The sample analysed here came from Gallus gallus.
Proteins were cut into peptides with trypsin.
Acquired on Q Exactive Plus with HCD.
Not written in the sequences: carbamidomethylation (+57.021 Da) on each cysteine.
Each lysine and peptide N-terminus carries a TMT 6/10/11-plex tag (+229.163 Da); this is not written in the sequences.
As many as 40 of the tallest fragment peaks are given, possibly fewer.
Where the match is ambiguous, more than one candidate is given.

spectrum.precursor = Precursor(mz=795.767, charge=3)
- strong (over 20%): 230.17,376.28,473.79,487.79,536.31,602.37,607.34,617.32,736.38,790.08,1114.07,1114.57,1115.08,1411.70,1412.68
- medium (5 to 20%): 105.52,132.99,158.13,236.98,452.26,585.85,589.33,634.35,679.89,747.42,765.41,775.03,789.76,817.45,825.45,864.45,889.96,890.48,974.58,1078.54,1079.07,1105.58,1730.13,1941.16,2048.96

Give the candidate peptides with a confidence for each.
SYHKPVTSYQEACK (confident, 99%)

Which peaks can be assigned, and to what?
y1	376.28
y2	536.31
y3	607.34
y4	736.38
y5	864.45
y10	1411.70
b3	617.32
b4	974.58
b4^2+	487.79
b6^2+	585.85
b8^2+	679.89
b10^2+	825.45
b11^2+	889.96
a2	452.26
a3	589.33
precursor-18^3+	789.76
precursor-17^3+	790.08
tag ion	230.17

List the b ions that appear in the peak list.
b3, b4, b6, b8, b10 and b11.

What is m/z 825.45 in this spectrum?
Peak at m/z 825.45, assigned b10^2+: the first 10 residues (SYHKPVTSYQ), charge 2+.

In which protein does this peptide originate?
DNA polymerase lambda (POLL, F7B5D1), residues 319 to 332.